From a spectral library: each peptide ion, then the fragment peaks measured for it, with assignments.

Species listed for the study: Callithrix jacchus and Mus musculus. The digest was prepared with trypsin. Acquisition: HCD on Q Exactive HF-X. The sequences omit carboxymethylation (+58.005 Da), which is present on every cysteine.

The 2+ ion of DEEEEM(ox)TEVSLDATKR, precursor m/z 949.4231
131.118 54
138.054 9
152.754 4
175.118 44 y1
181.059 5
203.066 5
204.086 10
208.097 13
212.631 14
212.656 24
213.086 7
214.155 4
217.082 17 a2
225.123 33
226.082 7
226.123 6
227.066 10 b2-H2O
241.081 11
242.150 63
244.092 23
245.076 41 b2
259.093 21
272.088 5
272.171 19
277.086 7
287.195 5
290.099 5
303.213 7 y2
304.205 27
314.097 10
331.124 8
340.149 9
357.177 27
359.203 9
360.120 6
369.458 5
370.123 6
374.119 32 b3
375.115 7
388.128 15
404.258 12 y3
405.125 6
427.184 8
444.210 5
471.157 6
475.297 36 y4
485.147 7 b4-H2O
489.164 5
496.201 5
503.160 16 b4
515.170 8
590.327 21 y5
593.310 6
616.241 5
632.200 15 b5
646.266 10
663.337 5
690.234 6
690.367 100
703.406 20 y6
779.227 5 b6
790.440 79 y7
829.370 5
857.366 6
862.273 6 b7-H2O
889.505 40 y8
897.394 5
917.403 16
940.414 6 parent-H2O^2
946.445 9
995.446 7
1018.558 28 y9
1019.544 8
1044.431 5
1052.487 45
1101.476 14
1101.963 11
1119.597 31 y10
1120.579 14
1197.016 6
1202.607 14
1240.536 7
1254.542 10
1255.518 10
1266.627 14 y11
1304.531 7
1331.676 8 y12-CH4SO
1340.071 6
1414.602 22
1415.587 12
1819.704 7
How sure: 0.99

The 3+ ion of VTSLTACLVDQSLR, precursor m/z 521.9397
110.072 8
120.081 17
127.086 7
128.107 5
129.102 15
130.086 5
133.060 3
134.027 13
136.076 9
142.086 7
145.097 3
147.112 9
155.118 4
158.093 3 y1-NH3
159.092 3
169.097 6
173.092 3
173.128 17 a2
175.119 22 y1
183.113 8 b2-H2O
185.165 12
187.107 100
197.129 3
199.180 3
200.139 5
201.123 13 b2
211.108 6
212.933 3
213.159 5
215.102 23
215.138 9
218.150 7
228.134 19
233.059 2
235.107 2
242.149 4
243.133 10
244.093 3
247.110 5
259.090 3
270.145 2 b3-H2O
271.176 3 y2-NH3
275.104 3
284.160 5
288.203 7 y2
293.112 3
294.180 10
296.196 6
304.175 3
304.216 8
329.183 4 internal-QSL
334.105 3 internal-TAC
337.186 2
346.142 2 internal-ACL
347.192 3
355.196 5
356.219 4
358.211 2 y3-NH3
372.176 7
375.235 13 y3
383.229 3 b4-H2O
385.211 2
422.155 2
425.237 3
452.247 2
457.244 9
460.273 3
484.281 2 b5-H2O
485.268 3
486.267 4 y4-NH3
503.294 28 y4
505.276 2
507.251 2
535.241 3
537.298 5
553.296 2
555.308 3 b6-H2O
573.363 10
586.287 10
601.296 7 y5-NH3
618.319 77 y5
624.336 3
642.343 2
666.387 2
689.389 2
697.315 3
698.321 5
699.391 2
702.398 8
715.329 20
717.391 26 y6
734.337 2 b7
815.491 11
828.413 29
830.463 7
912.497 3
929.513 5
930.540 2
991.487 3 y8
1288.042 2
How sure: 0.99